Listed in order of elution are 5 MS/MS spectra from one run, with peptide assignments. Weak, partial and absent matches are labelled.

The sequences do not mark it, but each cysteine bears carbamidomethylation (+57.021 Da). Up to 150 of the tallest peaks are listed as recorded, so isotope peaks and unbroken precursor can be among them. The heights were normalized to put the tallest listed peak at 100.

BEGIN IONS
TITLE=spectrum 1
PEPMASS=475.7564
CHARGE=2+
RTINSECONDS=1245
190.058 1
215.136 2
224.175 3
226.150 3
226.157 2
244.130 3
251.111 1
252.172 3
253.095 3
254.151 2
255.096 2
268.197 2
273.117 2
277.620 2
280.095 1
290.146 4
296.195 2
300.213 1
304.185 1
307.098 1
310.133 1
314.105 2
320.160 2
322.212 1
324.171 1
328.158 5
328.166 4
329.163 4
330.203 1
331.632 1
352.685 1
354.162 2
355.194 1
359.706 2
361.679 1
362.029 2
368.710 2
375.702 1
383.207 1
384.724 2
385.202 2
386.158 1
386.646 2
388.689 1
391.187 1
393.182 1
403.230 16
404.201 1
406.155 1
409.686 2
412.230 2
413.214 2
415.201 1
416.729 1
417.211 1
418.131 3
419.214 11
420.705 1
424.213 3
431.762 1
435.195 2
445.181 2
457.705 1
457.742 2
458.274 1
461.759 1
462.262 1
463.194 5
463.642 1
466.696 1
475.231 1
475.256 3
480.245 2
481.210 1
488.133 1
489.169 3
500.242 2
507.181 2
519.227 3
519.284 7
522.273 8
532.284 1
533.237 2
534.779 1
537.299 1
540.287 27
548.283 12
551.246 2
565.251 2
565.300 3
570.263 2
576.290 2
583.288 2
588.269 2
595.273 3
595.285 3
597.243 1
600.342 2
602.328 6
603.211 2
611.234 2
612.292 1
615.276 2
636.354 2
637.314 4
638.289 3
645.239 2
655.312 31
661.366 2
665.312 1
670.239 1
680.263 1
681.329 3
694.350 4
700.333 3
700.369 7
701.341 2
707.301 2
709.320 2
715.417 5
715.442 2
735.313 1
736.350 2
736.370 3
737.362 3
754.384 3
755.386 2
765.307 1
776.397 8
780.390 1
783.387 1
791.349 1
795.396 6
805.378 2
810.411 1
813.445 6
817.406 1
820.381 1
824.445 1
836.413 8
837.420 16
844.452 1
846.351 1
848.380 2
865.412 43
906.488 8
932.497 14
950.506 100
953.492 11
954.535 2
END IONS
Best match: LT[-18.0106]VDHLDR (confidence 0.90)
Precursor mass error: +0.1 ppm
Source protein: TonB-dependent outer membrane channel HutA (hutA, A0A0H3CA06)
Protein positions: 272-279
Measured neutral mass: 949.498 Da
Peak identities:
273.117,y2-NH3
290.146,y2
296.195,b3
328.158,y5²⁺
403.230,y3
419.214,y7²⁺
435.195,int T[-18.0106]VDH
522.273,y4-H2O
540.287,y4
548.283,b5
638.289,y5-NH3
655.312,y5
661.366,b6
736.370,y6-H2O
737.362,y6-NH3
754.384,y6
755.386,y6+i
776.397,b7
837.420,y7
950.506,precursor

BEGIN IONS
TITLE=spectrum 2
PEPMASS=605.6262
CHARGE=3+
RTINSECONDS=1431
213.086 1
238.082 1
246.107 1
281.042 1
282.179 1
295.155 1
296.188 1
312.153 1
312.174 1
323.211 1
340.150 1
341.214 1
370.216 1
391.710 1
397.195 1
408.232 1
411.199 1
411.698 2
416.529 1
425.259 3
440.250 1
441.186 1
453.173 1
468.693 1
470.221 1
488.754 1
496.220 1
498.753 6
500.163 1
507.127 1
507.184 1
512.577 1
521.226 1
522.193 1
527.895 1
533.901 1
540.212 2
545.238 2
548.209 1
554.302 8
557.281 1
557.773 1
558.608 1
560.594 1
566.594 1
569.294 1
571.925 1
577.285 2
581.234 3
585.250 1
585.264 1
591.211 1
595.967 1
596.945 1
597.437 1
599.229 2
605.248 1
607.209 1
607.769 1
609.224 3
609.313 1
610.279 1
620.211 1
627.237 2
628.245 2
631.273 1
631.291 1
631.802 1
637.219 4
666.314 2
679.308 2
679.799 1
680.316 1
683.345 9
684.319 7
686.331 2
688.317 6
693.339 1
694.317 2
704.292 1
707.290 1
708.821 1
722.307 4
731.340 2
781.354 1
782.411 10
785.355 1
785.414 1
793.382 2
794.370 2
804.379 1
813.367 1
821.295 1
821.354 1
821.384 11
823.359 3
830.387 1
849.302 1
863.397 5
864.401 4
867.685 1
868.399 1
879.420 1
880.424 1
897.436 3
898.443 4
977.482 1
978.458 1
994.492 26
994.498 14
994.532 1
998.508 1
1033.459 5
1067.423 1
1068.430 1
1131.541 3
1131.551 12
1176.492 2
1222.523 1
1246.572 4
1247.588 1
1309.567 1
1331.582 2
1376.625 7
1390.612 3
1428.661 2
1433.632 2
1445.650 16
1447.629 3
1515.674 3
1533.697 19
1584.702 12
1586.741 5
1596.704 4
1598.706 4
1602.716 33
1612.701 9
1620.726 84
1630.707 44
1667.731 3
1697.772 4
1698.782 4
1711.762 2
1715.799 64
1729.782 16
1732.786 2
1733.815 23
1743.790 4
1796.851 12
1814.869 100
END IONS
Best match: no reliable match
Measured neutral mass: 1813.857 Da

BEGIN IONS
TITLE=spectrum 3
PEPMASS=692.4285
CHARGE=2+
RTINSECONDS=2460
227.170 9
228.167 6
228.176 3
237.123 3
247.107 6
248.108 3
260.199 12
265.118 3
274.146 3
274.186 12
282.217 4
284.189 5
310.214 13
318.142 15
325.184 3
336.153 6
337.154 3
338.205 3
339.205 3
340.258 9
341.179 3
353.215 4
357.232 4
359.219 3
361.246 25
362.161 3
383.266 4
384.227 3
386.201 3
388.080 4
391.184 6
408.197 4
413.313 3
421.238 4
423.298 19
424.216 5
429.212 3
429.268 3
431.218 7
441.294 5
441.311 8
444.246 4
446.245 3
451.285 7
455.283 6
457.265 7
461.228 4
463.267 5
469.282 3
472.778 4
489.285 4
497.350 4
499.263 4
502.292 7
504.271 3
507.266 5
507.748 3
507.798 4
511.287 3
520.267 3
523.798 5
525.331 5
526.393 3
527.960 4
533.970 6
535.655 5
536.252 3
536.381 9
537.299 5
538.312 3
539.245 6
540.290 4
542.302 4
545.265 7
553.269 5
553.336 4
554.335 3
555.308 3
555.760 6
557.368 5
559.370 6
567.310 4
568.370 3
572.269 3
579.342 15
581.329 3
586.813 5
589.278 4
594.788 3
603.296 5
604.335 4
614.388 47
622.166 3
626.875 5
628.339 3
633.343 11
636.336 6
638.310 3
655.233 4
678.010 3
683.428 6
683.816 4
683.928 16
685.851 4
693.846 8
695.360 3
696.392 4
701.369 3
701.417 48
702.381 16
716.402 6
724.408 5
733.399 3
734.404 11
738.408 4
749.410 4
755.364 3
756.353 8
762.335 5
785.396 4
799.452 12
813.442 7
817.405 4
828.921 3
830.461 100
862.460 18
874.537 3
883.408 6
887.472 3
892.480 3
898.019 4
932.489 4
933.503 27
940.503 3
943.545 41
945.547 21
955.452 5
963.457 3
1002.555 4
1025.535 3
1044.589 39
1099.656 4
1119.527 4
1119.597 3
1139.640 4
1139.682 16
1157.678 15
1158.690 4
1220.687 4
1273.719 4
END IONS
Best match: LILTLESGPVTIK (confidence 0.99)
Precursor mass error: +2.9 ppm
Source protein: Peptidyl-prolyl cis-trans isomerase (CCNA_01655, A0A0H3C7Y1)
Protein positions: 9-21
Measured neutral mass: 1382.842 Da
Peak identities:
260.199,y2
340.258,b3
341.179,int SGPV
361.246,y3
413.313,a4
423.298,b4-H2O
441.311,b4
457.265,int LTLE
463.267,y9-H2O²⁺
536.381,b5-H2O
557.368,y5
579.342,y11²⁺
614.388,y6
626.875,y12-H2O²⁺
683.428,b6
701.417,y7
813.442,y8-NH3
830.461,y8
943.545,y9
1044.589,y10
1139.682,y11-H2O
1157.678,y11
1158.690,y11+i

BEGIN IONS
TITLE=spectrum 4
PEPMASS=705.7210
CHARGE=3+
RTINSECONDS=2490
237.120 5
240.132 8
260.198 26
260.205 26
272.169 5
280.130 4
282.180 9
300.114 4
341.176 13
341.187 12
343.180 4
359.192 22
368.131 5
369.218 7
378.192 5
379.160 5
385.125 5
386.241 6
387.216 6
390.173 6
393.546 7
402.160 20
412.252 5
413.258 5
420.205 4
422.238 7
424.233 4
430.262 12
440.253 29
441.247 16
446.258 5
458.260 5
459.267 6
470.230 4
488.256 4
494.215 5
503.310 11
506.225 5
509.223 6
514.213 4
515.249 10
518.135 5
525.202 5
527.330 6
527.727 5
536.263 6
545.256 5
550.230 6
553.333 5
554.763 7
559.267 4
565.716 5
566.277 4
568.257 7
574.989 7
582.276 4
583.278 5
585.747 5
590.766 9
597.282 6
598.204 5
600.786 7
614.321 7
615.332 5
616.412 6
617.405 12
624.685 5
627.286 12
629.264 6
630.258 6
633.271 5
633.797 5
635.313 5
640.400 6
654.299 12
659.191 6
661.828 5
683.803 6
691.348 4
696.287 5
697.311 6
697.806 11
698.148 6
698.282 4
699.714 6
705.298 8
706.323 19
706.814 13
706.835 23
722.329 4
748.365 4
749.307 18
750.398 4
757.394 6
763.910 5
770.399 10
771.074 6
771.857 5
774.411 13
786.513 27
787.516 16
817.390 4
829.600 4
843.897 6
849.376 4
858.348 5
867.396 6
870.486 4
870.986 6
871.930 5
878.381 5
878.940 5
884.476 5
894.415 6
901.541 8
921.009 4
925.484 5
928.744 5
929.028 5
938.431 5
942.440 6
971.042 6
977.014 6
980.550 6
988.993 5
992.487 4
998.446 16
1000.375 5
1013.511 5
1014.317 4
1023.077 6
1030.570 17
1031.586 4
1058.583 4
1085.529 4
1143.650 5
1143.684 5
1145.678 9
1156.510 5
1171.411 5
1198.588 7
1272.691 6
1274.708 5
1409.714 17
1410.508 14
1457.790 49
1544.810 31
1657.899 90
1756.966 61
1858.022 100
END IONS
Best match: ASVTVISGQEIEDGLIKDIK (confidence 0.99)
Precursor mass error: -2.8 ppm
Source protein: TonB-dependent outer membrane channel HutA (hutA, A0A0H3CA06)
Protein positions: 55-74
Measured neutral mass: 2114.141 Da
Peak identities:
240.132,b3-H2O
260.198,y2
341.187,b4-H2O
359.192,b4
402.160,int SGQE
440.253,b5-H2O
458.260,b5
503.310,y4
553.333,b6-H2O
616.412,y5
699.714,precursor-H2O³⁺
763.910,y14-H2O²⁺
786.513,y7
787.516,y7+i
870.486,y16-NH3²⁺
870.986,b17²⁺
901.541,y8
921.009,y17-NH3²⁺
1030.570,y9
1143.650,y10
1272.691,y11
1457.790,y13
1544.810,y14
1657.899,y15
1756.966,y16
1858.022,y17

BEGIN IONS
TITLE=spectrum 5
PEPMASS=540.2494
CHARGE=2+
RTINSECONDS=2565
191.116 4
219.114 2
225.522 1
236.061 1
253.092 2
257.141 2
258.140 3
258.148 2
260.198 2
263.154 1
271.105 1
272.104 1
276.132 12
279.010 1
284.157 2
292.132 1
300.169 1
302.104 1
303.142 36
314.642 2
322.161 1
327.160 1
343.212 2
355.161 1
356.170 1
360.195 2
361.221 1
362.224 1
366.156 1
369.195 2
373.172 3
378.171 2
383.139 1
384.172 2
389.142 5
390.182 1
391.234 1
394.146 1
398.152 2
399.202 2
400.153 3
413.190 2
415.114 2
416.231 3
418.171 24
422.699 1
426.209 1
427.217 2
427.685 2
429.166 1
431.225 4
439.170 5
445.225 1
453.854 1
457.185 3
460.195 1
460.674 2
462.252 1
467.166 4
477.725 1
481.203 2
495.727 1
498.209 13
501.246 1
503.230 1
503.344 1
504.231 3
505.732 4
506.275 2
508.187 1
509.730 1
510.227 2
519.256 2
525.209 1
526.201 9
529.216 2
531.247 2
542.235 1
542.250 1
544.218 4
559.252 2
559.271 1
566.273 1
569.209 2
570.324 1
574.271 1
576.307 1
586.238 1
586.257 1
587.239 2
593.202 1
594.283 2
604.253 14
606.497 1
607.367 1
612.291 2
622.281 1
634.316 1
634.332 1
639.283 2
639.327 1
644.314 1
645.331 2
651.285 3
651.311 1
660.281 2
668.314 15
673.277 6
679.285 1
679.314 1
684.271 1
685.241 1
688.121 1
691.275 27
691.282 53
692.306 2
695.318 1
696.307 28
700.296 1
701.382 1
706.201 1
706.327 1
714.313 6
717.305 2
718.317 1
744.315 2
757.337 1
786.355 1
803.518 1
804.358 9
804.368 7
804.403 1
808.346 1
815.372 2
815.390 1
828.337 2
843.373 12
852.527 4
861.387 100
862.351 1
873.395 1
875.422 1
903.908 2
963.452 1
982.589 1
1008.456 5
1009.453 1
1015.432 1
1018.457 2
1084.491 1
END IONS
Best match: AFGLSWDHF (confidence 0.99)
Precursor mass error: -2.8 ppm
Source protein: Methionine--tRNA ligase (metG, B8H5U4)
Protein positions: 84-92
Measured neutral mass: 1078.484 Da
Peak identities:
191.116,a2
219.114,b2
253.092,int DH
276.132,b3
303.142,y2
389.142,int SWD
418.171,y3
439.170,int WDH
495.727,y8-H2O²⁺
526.201,int SWDH
531.247,precursor-H2O²⁺
586.238,y4-H2O
604.253,y4
644.314,b6-H2O
673.277,y5-H2O
691.282,y5
786.355,y6-H2O
804.368,y6
843.373,y7-H2O
861.387,y7
1008.456,y8
1009.453,y8+i

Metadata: Organism of origin: Caulobacter vibrioides NA1000. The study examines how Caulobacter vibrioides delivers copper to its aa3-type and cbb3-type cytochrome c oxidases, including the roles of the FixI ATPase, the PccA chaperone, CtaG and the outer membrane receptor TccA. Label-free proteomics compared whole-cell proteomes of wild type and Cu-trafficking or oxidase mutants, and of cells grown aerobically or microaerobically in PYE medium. Experimental condition: strain: NA1000; material: whole cells. Proteins were digested with trypsin. For these measurements the instrument was timsTOF Pro.